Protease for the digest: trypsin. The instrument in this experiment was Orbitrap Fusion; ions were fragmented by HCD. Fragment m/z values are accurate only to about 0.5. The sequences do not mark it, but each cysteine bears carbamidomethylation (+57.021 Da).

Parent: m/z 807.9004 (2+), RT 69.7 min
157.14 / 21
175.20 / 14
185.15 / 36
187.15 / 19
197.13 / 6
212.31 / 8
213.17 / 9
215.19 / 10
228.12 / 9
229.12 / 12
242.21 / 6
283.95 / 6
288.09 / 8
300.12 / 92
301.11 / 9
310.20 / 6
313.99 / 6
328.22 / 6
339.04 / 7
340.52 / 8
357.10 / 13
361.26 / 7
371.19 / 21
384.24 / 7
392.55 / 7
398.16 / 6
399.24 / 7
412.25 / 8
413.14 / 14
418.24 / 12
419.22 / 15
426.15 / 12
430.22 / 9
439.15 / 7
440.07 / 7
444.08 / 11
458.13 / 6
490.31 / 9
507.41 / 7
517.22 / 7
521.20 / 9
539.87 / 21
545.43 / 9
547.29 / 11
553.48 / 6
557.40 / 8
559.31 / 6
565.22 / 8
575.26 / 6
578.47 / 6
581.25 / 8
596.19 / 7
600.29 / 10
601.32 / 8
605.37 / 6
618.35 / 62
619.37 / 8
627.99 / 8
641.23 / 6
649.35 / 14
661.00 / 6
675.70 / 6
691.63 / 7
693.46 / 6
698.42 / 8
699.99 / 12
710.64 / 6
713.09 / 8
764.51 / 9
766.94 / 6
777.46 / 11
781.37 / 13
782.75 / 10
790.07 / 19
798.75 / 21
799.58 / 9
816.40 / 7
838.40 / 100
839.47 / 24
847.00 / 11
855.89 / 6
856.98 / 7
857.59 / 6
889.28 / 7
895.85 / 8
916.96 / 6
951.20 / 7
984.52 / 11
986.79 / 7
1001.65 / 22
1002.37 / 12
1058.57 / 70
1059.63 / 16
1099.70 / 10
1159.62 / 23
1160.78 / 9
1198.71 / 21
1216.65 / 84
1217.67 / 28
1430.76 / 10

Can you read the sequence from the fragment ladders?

The neutral mass is 1613.786 Da for the 2+ precursor at m/z 807.9004.

y ions: C-terminus first, starting mass water plus a proton (19.018):
y1 175.20: +156.18 = R
y2 288.09: +112.89 = L/I
y3 419.22: +131.13 = M
y4 490.31: +71.09 = A
y 618.35: +128.04 = a gap consistent with K/Q, or A + G
y 781.37: +163.02 = Y
y 838.40: +57.03 = G
y 1001.65: +163.25 = Y
y 1058.57: +56.92 = G
y 1159.62: +101.05 = T
y 1216.65: +57.03 = G
y 1430.76: +214.11 = a gap consistent with D + V, or L/I + T
From the last y ion up to MH+: 184.03 = a gap consistent with A + L/I, or P + S

We read the b series from the N-terminus, starting from a proton (1.007):
b2 185.15: +184.14 = a gap consistent with A + L/I, or P + S
b3 300.12: +114.97 = D
b4 399.24: +99.12 = V
b6 557.40: +158.16 = a gap consistent with A + S, or G + T
b8 777.46: +220.06 = a gap consistent with G + Y

From these steps alone: [184.14 Da]DVGTGYGY[128.04 Da]AMLR. Leu and Ile weigh the same, so both are written L.

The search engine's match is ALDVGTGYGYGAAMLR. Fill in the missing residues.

AL weighs 184.121, for the gap of 184.14.
GA weighs 128.059, for the gap of 128.04.
The whole peptide comes to 1613.787 Da, against 1613.786 measured.

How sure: firm
Ion assignments: 157.14 a(2) or y(1)-H2O, 175.20 y(1), 185.15 b(2), 288.09 y(2), 300.12 b(3), 371.19 a(4), 399.24 b(4), 419.22 y(3), 490.31 y(4), 557.40 b(6), 618.35 y(6), 619.37 y(6)+i, 777.46 b(8), 781.37 y(7), 798.75 parent-H2O^2, 816.40 b(9)-H2O, 838.40 y(8), 839.47 y(8)+i, 984.52 y(9)-NH3, 1001.65 y(9), 1058.57 y(10), 1059.63 y(10)+i, 1159.62 y(11), 1160.78 y(11)+i, 1216.65 y(12), 1217.67 y(12)+i, 1430.76 y(14)